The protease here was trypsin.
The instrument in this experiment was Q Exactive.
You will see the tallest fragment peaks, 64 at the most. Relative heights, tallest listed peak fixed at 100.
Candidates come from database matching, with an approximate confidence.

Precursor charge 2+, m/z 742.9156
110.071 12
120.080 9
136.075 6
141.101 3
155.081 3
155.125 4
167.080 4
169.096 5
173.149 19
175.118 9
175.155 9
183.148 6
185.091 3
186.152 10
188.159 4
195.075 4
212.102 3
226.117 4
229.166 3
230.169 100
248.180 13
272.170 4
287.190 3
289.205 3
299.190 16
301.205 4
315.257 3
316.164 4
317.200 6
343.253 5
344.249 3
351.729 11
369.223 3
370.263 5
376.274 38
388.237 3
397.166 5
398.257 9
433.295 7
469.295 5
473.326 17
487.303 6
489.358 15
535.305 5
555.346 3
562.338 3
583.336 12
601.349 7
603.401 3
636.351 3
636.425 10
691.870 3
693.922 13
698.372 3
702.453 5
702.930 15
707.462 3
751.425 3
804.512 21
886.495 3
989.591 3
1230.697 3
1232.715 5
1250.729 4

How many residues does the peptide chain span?
It contains 9 residues.

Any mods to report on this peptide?
Yep: a TMT 6/10/11-plex tag on the N-terminus, phosphorylation on S1 and a TMT 6/10/11-plex tag on K9.

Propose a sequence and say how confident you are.
(tmt)-S(ph)VANPAFLK(tmt), 99%

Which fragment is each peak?
120.080 -> imm. F, 230.169 -> tag ion, 316.164 -> PAF internal, 376.274 -> y1, 397.166 -> b1, 398.257 -> b2-H3PO4, 469.295 -> b3-H3PO4, 489.358 -> y2, 583.336 -> b4-H3PO4, 636.425 -> y3, 693.922 -> p-H3PO4^2+, 707.462 -> y4, 751.425 -> b6-H3PO4, 804.512 -> y5, 989.591 -> y7

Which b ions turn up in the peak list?
b1.

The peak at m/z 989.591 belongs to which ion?
The peak at m/z 989.591 belongs to y7, i.e. the last 7 residues (ANPAFLK), charge 1+.

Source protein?
Nuclear pore complex protein Nup88 (NUP88, Q99567), residues 540 to 548.

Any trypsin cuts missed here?
No.